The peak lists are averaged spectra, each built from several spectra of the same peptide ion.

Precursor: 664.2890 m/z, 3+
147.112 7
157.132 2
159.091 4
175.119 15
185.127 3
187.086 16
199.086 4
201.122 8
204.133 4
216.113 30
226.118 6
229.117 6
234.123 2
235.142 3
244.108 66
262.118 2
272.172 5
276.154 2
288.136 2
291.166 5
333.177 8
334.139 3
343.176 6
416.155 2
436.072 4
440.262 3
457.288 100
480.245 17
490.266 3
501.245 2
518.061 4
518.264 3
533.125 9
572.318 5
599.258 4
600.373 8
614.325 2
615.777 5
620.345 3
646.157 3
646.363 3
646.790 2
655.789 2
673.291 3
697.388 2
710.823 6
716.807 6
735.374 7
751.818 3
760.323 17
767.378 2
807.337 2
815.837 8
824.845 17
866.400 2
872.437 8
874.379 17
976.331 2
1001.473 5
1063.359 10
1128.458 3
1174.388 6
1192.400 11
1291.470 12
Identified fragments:
175.119	y1 +R
457.288	y4 +PGK
572.318	y5 +D
735.374	y6 +Y
872.437	y7 +H
1001.473	y8 +E
501.245	y8(2+)
615.777	y10(2+) +ND
673.291	y11(2+) +D
716.807	y12(2+) +S
760.323	y13(2+) +S
824.845	y14(2+) +E
874.379	y15(2+) +V
244.108	b2 +GW
343.176	b3 +V
440.262	y4-NH3
815.837	y14-H2O(2+)
216.113	a2
201.122	internal-VE-CO
229.117	internal-VE
416.155	internal-HYD
159.091	W immonium
Likeliest peptide: GWVESSDNDEHYDPGKR
Probability: 99%
Elemental formula: C84H119N25O32 | Calculated mass: 1989.8453 Da | Share of listed intensity explained: 63% | Cleavages seen: 12 of 16 | Source protein: Protease 7 (ompT, P09169) | Stretches of unproven order: G1-W2, N8-D9, P14-K16

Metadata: Sample: Escherichia coli. Fragmentation type: HCD.